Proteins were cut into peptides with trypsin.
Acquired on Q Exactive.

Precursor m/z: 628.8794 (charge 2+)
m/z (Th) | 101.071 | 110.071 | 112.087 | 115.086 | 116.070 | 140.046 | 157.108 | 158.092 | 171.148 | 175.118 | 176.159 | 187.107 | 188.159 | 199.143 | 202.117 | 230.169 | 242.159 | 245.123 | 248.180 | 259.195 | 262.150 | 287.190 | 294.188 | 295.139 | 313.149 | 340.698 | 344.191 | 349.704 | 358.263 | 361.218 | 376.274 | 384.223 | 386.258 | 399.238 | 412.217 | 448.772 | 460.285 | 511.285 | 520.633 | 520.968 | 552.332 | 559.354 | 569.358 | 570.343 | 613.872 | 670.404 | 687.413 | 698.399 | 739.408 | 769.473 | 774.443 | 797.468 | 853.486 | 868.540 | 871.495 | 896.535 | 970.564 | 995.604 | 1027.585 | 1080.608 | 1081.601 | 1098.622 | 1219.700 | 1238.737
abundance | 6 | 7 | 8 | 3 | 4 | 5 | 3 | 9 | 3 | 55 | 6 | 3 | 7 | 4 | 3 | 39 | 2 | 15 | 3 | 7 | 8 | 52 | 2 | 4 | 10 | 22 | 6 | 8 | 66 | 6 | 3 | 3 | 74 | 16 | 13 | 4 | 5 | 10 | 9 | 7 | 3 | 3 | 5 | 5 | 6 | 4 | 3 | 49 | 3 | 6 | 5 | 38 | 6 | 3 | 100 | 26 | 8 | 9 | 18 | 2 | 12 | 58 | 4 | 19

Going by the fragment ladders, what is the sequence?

The uncharged mass of the precursor at m/z 628.8794 (2+) is 1255.744 Da.

Here is the y series, read from the C-terminus and starting from water plus a proton (19.018):
y1 175.118: +156.100 = R
y2 262.150: +87.032 = S
y3 361.218: +99.068 = V
y4 460.285: +99.067 = V
y5 559.354: +99.069 = V
y6 687.413: +128.059 = Q
y7 774.443: +87.030 = S
y8 871.495: +97.052 = P
y9 970.564: +99.069 = V
Final y -> MH+: 286.19 = G with the terminal +229.16

b ladder (N-terminus first), start = proton (1.007):
b1 287.190: +286.183 = G with the terminal +229.16
b2 386.258: +99.068 = V
b4 570.343: +184.085 = a mass that would fit P + S
b5 698.399: +128.056 = Q
b6 797.468: +99.069 = V
b7 896.535: +99.067 = V
b8 995.604: +99.069 = V
Last b ion to whole peptide (MH+, less water): 243.14 = a mass that would fit R + S

So the match is [+229.1629]-GVPSQVVVSR, and its mass works out to 1255.745 Da.

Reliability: 0.99
Labelled peaks: Imm-Q = 101.071, Imm-R-NH3 = 112.087, y1-H2O = 157.108, y1-NH3 = 158.092, int(VV-CO) = 171.148, y1 = 175.118, int(VS) = 187.107, int(VV) = 199.143, intact tag = 230.169, y2-NH3 = 245.123, a1 = 259.195, y2 = 262.150, b1 = 287.190, int(PSQ-H2O) = 295.139, int(PSQ) = 313.149, y3-NH3 = 344.191, a2 = 358.263, y3 = 361.218, b2 = 386.258, int(VPSQ) = 412.217, y4 = 460.285, int(PSQVV) = 511.285, b4-H2O = 552.332, y5 = 559.354, b4 = 570.343, a5 = 670.404, y6 = 687.413, b5 = 698.399, a6 = 769.473, y7 = 774.443, b6 = 797.468, y8-H2O = 853.486, a7 = 868.540, y8 = 871.495, b7 = 896.535, y9 = 970.564, b8 = 995.604